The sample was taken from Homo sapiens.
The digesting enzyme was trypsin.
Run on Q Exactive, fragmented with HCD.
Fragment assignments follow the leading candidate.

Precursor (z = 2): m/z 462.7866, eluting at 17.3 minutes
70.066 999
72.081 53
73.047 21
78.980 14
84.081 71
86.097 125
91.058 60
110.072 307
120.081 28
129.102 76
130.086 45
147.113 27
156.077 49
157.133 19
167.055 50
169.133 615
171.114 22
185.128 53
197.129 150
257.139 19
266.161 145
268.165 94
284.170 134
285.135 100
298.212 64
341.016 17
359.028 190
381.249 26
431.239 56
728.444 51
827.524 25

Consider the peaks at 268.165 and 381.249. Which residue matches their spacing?
Peak-to-peak difference 113.084; matches leucine or isoleucine (L/I), residue mass 113.084.

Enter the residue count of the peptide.
8 residues in total.

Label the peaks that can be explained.
70.066 → imm. P
72.081 → imm. V
84.081 → imm. K-NH3
86.097 → imm. L/I
110.072 → imm. H
120.081 → imm. F
129.102 → y1-H2O
130.086 → y1-NH3
147.113 → y1
157.133 → AL-CO internal
169.133 → a2
171.114 → VA internal
185.128 → AL internal
197.129 → b2
257.139 → FH-CO internal
266.161 → y2-H2O
268.165 → b3
284.170 → y2
285.135 → FH internal
298.212 → ALL internal
381.249 → b4
431.239 → y3
728.444 → y6

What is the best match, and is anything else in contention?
{"PVALLFHK": "99%"}

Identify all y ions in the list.
y1, y2, y3 and y6.

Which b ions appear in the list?
b2, b3 and b4.

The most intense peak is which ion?
Peak m/z 70.066 -> imm. P: the immonium ion of proline.

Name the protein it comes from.
Phosphatidylinositol 3,4,5-trisphosphate 3-phosphatase and dual-specificity protein phosphatase PTEN (PTEN, P60484), residues 190 to 197.